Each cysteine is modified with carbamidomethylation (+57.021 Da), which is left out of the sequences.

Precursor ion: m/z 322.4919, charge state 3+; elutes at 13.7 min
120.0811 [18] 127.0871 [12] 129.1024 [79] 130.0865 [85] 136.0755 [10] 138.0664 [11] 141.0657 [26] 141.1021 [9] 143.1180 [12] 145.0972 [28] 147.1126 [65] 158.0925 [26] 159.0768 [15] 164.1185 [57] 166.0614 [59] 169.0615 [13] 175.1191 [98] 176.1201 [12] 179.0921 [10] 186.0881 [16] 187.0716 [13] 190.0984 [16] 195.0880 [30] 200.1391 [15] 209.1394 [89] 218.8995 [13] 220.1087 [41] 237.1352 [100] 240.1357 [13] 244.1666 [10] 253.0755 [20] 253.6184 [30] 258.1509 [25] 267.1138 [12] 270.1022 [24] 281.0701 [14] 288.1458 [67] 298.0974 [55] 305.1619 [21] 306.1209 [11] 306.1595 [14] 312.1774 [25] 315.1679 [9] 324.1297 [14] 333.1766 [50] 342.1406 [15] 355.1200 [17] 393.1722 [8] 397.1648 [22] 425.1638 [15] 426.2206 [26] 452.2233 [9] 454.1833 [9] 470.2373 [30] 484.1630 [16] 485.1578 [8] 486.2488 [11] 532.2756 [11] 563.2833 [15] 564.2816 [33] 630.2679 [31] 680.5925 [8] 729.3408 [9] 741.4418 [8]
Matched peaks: [(147.1126, "y1 +K"), (333.1766, "y3 +GE"), (470.2373, "y4 +H"), (630.2679, "y5 +C"), (729.3408, "y6 +V"), (237.1352, "b2 +VH"), (129.1024, "y1-H2O"), (130.0865, "y1-NH3"), (315.1679, "y3-H2O"), (452.2233, "y4-H2O"), (209.1394, "a2"), (306.1209, "HGE-H2O internal"), (324.1297, "HGE internal"), (355.1200, "CHG internal"), (397.1648, "HVC internal"), (484.1630, "CHGE internal")]
Top candidate: VHVCHGEK
Match confidence: near certain
Modifications: only the fixed ones | Chemical formula: C40H64N14O12S | Mass error: -1.0 ppm | Bond coverage: 5 of 7 | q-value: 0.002 | Species: Proteus mirabilis | Observed mass: 964.454 Da | Stretches of unproven order: V1-H2, G6-E7

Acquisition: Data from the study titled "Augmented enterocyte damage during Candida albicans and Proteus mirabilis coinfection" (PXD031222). The study's record names Candida albicans and Proteus mirabilis HI4320. Sample conditions: strain: HI4320; medium: KBM cell culture medium; treatment: none (unconditioned medium); time: 5 h. Enzyme: trypsin. Acquired on Q Exactive HF.